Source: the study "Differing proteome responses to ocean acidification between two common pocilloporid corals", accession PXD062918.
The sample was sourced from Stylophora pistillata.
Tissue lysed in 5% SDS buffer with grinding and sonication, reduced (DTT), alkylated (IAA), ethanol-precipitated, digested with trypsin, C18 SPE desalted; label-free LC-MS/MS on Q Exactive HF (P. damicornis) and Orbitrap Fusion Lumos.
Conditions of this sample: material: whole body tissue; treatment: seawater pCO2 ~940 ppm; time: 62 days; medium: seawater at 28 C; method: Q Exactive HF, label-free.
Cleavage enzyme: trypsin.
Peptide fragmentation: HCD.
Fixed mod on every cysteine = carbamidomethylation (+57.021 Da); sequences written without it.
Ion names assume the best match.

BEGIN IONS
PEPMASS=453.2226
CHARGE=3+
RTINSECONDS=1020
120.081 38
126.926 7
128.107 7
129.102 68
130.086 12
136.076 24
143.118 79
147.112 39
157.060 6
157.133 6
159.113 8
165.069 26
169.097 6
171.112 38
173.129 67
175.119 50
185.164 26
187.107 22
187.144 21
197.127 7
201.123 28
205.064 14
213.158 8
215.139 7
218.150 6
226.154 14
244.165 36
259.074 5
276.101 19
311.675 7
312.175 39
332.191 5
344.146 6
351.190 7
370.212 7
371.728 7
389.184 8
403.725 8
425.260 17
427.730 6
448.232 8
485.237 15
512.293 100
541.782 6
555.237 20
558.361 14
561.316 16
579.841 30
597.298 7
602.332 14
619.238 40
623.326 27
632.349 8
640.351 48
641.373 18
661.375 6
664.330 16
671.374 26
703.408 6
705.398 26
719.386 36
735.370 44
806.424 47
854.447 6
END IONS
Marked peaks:
  175.119 y1 +R
  312.175 y2 +H
  425.260 y3 +L
  512.293 y4 +S
  640.351 y5 +Q
  370.212 y6++ +V
  854.447 y7 +D
  427.730 y7++
  485.237 y8++ +D
  541.782 y9++ +L
  276.101 b2 +M[+15.9949]Q
  389.184 b3 +L
  619.238 b5 +DD
  623.326 y5-NH3
  311.675 y5-H2O++
  597.298 y10-NH3++
  259.074 b2-NH3
  555.237 b5-CH4SO
  344.146 int. LDD
Putative IDs:
  M[+15.9949]QLDDVQSLHR, 0.99
Share of listed intensity explained: 31%
Backbone bonds with an ion: 9 of 10
Source protein: DUF1772 domain-containing protein (AWC38_SpisGene22453, A0A2B4RAD4)
Location: 79-89
Species: Stylophora pistillata
Neutral mass: 1356.646 Da
Order taken from the database: M1-Q2